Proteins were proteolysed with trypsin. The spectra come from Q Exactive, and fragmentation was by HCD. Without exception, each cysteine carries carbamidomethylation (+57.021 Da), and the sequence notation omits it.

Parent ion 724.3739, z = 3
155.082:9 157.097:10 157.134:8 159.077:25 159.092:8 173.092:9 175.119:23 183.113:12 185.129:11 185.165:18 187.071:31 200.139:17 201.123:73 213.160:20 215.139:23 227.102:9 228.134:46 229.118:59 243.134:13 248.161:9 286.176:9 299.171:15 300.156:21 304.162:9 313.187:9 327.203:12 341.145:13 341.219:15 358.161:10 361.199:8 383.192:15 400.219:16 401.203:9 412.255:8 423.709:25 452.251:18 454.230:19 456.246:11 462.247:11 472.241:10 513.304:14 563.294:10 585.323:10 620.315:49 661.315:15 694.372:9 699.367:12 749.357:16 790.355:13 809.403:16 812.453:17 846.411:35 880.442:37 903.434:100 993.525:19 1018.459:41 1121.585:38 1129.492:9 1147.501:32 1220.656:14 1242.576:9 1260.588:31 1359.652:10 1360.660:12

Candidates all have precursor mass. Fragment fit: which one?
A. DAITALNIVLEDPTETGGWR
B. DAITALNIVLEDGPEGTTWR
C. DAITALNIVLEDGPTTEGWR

Answer B: DAITALNIVLEDGPEGTTWR. Matched b and y ions: 14 for A, 20 for B and 17 for C.

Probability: 99%
Fragment ions: y1 (175.119), y2 (361.199), y3 (462.247), y4 (563.294), y5 (620.315), y6 (749.357), y7 (846.411), y7++ (423.709), y8 (903.434), y9 (1018.459), y10 (1147.501), y11 (1260.588), y12 (1359.652), b2 (187.071), b3 (300.156), b4 (401.203), b5 (472.241), b6 (585.323), b7 (699.367), b8 (812.453), y10-H2O (1129.492), y11-H2O (1242.576), b4-H2O (383.192), b5-H2O (454.230), a2 (159.077), internal GP (155.082), internal AI-CO (157.134), internal TA (173.092), internal AI (185.129), internal IV-CO (185.165), internal LN-CO (200.139), internal IV (213.160), internal IT (215.139), internal PE (227.102), internal LN (228.134), internal LE (243.134), internal AIT (286.176), internal ALN (299.171), internal NIV (327.203), internal GPEG (341.145), internal LNI (341.219), internal LED (358.161), internal TALN (400.219), internal ALNI (412.255), immonium W (159.092), y12 M+1 (1360.660)